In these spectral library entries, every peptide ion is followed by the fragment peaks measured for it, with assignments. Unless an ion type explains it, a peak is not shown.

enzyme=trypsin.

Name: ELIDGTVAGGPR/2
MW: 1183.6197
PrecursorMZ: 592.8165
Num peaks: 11
102.056 12 a1
215.137 49 a2
243.134 28 b2
272.159 7 int TVA
386.215 11 y4
457.254 22 y5
556.319 18 y6
714.389 49 y8
811.408 13 y9-H2O
829.417 100 y9
942.502 44 y10
Est. probability: 0.99

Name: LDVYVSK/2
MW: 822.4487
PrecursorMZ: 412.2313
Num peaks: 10
136.076 100 immonium Y
147.112 64 y1
201.125 18 a2
229.118 19 b2
234.145 37 y2
333.214 13 y3
378.165 19 int DVY
496.282 18 y4
595.347 21 y5
710.370 39 y6
Est. probability: 0.99

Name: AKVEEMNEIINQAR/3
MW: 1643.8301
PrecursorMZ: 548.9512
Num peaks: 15
104.053 7 immonium M
175.119 16 y1
374.210 10 y3
428.248 3 b4
471.226 6 y4-NH3
488.258 63 y4
557.293 7 b5
584.311 6 y5-NH3
601.342 100 y5
714.429 23 y6
802.380 11 b7
843.474 7 y7
914.401 6 b8-NH3
931.417 24 b8
1044.515 3 b9
Est. probability: 0.99

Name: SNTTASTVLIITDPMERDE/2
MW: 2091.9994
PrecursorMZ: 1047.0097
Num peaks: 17
202.082 5 b2
386.163 7 b4-H2O
457.200 9 b5-H2O
744.349 12 b8-H2O
776.324 100 y6
857.431 9 b9-H2O
875.450 6 b9
891.354 13 y7
970.512 5 b10-H2O
992.399 29 y8
1105.482 53 y9
1218.568 36 y10
1331.650 48 y11
1430.721 14 y12
1531.768 9 y13
1618.794 14 y14
1689.831 5 y15
Est. probability: 0.99

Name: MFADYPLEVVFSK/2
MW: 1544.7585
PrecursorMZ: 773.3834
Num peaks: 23
104.053 17 immonium M
120.081 35 immonium F
129.101 12 y1-H2O
136.075 21 immonium Y
211.142 8 int PL
234.142 9 y2
251.122 100 a2
279.117 38 b2
334.142 22 int FAD
340.188 17 int PLE
350.153 13 b3
381.214 16 y3
439.257 23 int PLEV
465.179 14 b4
480.283 20 y4
538.325 15 int PLEVV
579.350 13 y5
685.387 10 int PLEVVF
708.392 13 y6
918.530 79 y8
1081.590 24 y9
1196.613 21 y10
1267.654 30 y11
Est. probability: 0.99